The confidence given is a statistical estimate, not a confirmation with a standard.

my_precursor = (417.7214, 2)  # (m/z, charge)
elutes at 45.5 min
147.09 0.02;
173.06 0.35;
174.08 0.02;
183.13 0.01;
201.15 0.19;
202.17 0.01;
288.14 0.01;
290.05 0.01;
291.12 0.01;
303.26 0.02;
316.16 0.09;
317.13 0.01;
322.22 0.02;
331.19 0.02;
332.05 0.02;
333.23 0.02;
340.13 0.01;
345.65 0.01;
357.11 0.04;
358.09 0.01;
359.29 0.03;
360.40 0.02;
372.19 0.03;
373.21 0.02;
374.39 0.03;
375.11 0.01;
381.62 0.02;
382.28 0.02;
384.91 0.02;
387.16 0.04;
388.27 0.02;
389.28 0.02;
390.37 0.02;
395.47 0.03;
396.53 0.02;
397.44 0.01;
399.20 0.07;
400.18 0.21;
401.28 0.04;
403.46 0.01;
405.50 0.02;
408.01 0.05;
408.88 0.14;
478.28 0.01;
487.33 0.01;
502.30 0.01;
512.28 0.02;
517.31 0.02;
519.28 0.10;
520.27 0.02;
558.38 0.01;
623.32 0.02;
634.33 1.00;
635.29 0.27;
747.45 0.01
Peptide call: SLDVSWK (high)
PTMs: none
Backbone bonds with an ion: 3 of 6
Measured neutral mass: 833.428 Da
Order taken from the database: V4-K7
Labelled peaks:
634.33  y5
173.06  a2
635.29  y5 isotope
201.15  b2
408.88  p-H2O^2+
519.28  y4
316.16  b3
387.16  a4
374.39  y6^2+
520.27  y4 isotope

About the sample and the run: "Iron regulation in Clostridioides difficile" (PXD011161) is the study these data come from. The sample analysed here came from Clostridioides difficile 050-P50-2011. Cells lysed by sonication in urea/thiourea/CHAPS buffer, acetone precipitation, SDS-PAGE with lanes cut into 10 slices, in-gel trypsin digestion; nanoLC (self-packed C18, 80 min acetic acid/acetonitrile gradient) on an Orbitrap Elite. Recorded for this sample: material: cells (cytoplasmic proteome); genotype: wild type; treatment: high iron; dose: 15 µM iron; time: exponential growth phase; medium: Clostridium difficile minimal medium (CDMM). Protein digestion was performed with trypsin. For these measurements the instrument was LTQ Orbitrap Elite and fragmentation was done by CID. MS2 resolution: low (0.5 m/z tolerance).